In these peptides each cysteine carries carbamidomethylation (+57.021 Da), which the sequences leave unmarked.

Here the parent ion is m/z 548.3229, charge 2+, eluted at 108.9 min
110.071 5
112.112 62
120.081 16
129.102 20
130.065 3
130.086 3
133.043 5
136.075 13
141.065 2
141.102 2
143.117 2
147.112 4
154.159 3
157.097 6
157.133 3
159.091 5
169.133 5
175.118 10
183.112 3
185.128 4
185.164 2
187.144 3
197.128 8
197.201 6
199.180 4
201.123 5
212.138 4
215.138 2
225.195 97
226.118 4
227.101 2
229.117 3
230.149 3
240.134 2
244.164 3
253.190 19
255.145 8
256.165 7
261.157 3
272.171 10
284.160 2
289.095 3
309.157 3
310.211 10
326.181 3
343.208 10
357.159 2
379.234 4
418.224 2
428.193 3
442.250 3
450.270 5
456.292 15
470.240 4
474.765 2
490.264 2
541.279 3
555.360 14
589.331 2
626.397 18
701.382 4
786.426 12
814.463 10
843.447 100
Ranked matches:
  [Delta:H(2)C(2)]-LLGCAVLAPR, strong
PTMs: an acetaldehyde adduct on the N-terminus; Calculated mass: 1094.6270 Da; Backbone bonds with an ion: 8 of 9; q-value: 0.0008; Species: Homo sapiens; Residues the ladder does not order: L1-L2
Explained peaks: 112.112: a1; 133.043: imm C(cam); 157.133: internal LA-CO; 175.118: y1; 185.128: internal LA; 225.195: a2; 253.190: b2; 255.145: y2-NH3; 272.171: y2; 289.095: internal GCA; 310.211: b3; 326.181: y3-NH3; 343.208: y3; 442.250: a4; 456.292: y4; 470.240: b4; 541.279: b5; 555.360: y5; 626.397: y6; 786.426: y7; 843.447: y8

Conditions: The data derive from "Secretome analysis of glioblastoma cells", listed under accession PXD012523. The sample comes from Homo sapiens. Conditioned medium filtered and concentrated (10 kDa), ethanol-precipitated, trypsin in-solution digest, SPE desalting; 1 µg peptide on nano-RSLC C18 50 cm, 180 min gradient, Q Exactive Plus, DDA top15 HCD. The sample: strain: LN308 glioblastoma cell line; material: conditioned medium (secretome); medium: serum-free DMEM; extract: ethanol-precipitated proteins, tryptic digest. The sample was digested using trypsin. Fragment ions were generated by HCD.